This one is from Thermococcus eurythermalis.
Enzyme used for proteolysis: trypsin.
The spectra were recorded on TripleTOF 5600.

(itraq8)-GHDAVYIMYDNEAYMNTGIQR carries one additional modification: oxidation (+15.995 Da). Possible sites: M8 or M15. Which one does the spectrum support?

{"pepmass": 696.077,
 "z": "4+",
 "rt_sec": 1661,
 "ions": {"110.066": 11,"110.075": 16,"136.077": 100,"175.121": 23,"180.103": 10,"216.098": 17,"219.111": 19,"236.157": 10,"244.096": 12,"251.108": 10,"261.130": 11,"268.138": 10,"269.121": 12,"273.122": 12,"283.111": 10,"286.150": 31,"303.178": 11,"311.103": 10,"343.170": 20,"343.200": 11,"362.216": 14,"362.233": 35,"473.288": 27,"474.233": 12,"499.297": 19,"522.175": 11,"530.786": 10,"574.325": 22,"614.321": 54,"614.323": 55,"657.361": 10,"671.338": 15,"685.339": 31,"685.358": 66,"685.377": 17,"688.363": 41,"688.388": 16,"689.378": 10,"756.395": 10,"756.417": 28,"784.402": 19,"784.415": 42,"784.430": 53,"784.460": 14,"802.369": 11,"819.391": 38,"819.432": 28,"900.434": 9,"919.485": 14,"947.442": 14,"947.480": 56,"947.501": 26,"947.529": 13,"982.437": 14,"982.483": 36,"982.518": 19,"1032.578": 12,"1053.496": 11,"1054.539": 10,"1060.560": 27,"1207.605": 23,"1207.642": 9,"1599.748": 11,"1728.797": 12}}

For y7 at 819.432, y8 at 982.483 and b8 at 1207.605, M8 gives a match and placement on M15 gives none. Answer: M8 ((itraq8)-GHDAVYIM(ox)YDNEAYMNTGIQR).

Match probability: 99%
Matched peaks:
mz,ion
175.121,y1
303.178,y2
473.288,y4
574.325,y5
688.363,y6
819.432,y7
982.483,y8
1053.496,y9
362.233,b1
499.297,b2
614.321,b3
685.358,b4
343.170,b4++
784.430,b5
947.480,b6
474.233,b6++
1060.560,b7
530.786,b7++
1207.605,b8
1599.748,b11
1728.797,b12
900.434,b13++
286.150,y2-NH3
671.338,y6-NH3
802.369,y7-NH3
657.361,a4
919.485,a6
1032.578,a7
216.098,int NT
244.096,int NE
261.130,int IM(ox)
273.122,int NTG
283.111,int M(ox)Y-CO
311.103,int M(ox)Y
522.175,int YDNE
136.077,imm Y